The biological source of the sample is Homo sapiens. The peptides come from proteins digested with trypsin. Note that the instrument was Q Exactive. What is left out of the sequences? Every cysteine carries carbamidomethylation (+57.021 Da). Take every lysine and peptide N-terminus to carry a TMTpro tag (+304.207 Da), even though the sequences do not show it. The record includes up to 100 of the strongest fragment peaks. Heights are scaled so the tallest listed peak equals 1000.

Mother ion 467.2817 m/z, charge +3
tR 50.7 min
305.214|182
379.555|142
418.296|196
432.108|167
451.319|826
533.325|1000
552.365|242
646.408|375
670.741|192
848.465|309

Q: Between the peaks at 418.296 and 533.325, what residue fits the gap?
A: The interval measures 115.029 and matches aspartate (D), residue mass 115.027.

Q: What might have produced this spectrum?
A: LDLSDTK
Confidence in the match: 99%

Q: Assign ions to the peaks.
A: 305.214 = whole tag; 418.296 = b1; 451.319 = y1; 533.325 = b2; 552.365 = y2; 646.408 = b3; 848.465 = b5

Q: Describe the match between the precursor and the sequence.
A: The m/z calculates to 467.2811, so the error is +1.2 ppm.

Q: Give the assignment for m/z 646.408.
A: The ion b3 gives the peak at m/z 646.408; it corresponds to the first 3 residues (LDL), charge 1+.

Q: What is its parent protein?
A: Retinol dehydrogenase 11 (RDH11, Q8TC12), residues 99 to 105; number of other genes with the same peptide: 1.